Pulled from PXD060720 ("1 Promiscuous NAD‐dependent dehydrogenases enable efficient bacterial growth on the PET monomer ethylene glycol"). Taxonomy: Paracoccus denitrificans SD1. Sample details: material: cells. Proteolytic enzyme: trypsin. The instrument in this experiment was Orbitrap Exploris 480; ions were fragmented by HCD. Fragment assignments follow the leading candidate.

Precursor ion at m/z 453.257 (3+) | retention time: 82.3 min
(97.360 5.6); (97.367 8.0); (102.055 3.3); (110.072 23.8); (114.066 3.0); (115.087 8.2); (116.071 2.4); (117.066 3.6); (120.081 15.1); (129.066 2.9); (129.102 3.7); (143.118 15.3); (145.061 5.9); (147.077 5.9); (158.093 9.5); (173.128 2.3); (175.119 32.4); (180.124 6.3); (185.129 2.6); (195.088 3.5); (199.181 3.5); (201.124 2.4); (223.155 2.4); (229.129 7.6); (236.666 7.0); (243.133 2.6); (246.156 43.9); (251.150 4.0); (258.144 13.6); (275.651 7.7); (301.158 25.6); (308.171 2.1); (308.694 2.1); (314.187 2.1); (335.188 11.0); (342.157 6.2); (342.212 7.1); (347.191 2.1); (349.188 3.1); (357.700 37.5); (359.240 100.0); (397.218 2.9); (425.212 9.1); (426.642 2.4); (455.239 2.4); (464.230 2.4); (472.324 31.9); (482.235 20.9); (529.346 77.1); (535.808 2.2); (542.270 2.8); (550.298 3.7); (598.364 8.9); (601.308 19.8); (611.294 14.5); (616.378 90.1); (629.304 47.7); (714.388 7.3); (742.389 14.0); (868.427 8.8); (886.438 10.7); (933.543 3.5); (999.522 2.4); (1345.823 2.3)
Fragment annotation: 175.119 y1, 246.156 y2, 359.240 y3, 180.124 y3^2, 472.324 y4, 236.666 y4^2, 529.346 y5, 616.378 y6, 308.694 y6^2, 933.543 y9, 535.808 y10^2, 425.212 b4, 482.235 b5, 629.304 b6, 742.389 b7, 886.438 b9, 999.522 b10, 158.093 y1-17, 229.129 y2-17, 342.212 y3-17, 598.364 y6-18, 611.294 b6-18, 868.427 b9-18, 147.077 a2, 397.218 a4, 601.308 a6, 117.066 internal SG-28, 145.061 internal SG, 173.128 internal SL-28, 185.129 internal LA, 195.088 internal HG, 201.124 internal SL, 223.155 internal LH-28, 251.150 internal LH, 258.144 internal ISG, 308.171 internal LHG, 342.157 internal HGF, 455.239 internal LHGF, 110.072 H immonium, 120.081 F immonium
Shortlist:
1. SSLHGFISGLLAR: confident
PTMs: none
Elemental formula: C61H100N18O17
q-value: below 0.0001
Residues whose order the peaks leave open: S1-L3